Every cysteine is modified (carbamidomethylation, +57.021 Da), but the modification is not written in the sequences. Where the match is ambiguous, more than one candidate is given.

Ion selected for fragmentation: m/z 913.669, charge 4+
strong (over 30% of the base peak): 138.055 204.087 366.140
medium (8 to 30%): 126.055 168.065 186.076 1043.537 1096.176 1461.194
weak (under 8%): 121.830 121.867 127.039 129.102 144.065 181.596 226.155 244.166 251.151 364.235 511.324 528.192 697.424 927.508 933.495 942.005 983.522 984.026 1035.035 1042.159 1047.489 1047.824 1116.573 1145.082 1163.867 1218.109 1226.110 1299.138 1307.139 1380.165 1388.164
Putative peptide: LHINHNN[Glycan:HexNAc4Hex5Fuc1]LTESVGPLPK, probability 90%
Modifications: an N-glycan of composition HexNAc4Hex5Fuc1 on N7; Calculated mass: 3650.6456 Da; Cleavages seen: 6 of 16; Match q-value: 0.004; Protein match: Lumican (LUM, P51884); Position in protein: 121-137; Organism: Homo sapiens; Order not fixed by the main ion series: L1-H2, N4-L8, T9-E10, S11-V12, G13-L15, P16-K17
Labelled peaks: y2 = 244.166; y5 = 511.324; y7 = 697.424; y9 = 927.508; b2 = 251.151; b3 = 364.235; y1-H2O = 129.102; y2-H2O = 226.155; HexNAc fragment = 138.055; HexNAc fragment = 144.065; HexNAc-2H2O = 168.065; HexNAc-H2O = 186.076; HexNAc = 204.087; HexHexNAc = 366.140; Hex2HexNAc = 528.192; Y0++ = 942.005; Y1+Fuc++ = 1116.573; Y2++ = 1145.082; Y2+Fuc++ = 1218.109; Y3++ = 1226.110; Y4++ = 1307.139; Y5++ = 1388.164

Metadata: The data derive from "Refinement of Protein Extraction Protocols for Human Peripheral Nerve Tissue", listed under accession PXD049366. The sample was taken from Homo sapiens. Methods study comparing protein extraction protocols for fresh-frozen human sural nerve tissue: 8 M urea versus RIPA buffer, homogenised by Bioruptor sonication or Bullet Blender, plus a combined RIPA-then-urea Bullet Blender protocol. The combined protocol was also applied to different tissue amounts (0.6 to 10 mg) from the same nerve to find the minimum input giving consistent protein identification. Sample details: material: sural nerve tissue, fresh frozen; extract: RIPA buffer then 8 M urea, Bullet Blender; dose: 4700 µg tissue. Cleaved with trypsin. Fragment spectra were generated by HCD and measured on Orbitrap Eclipse.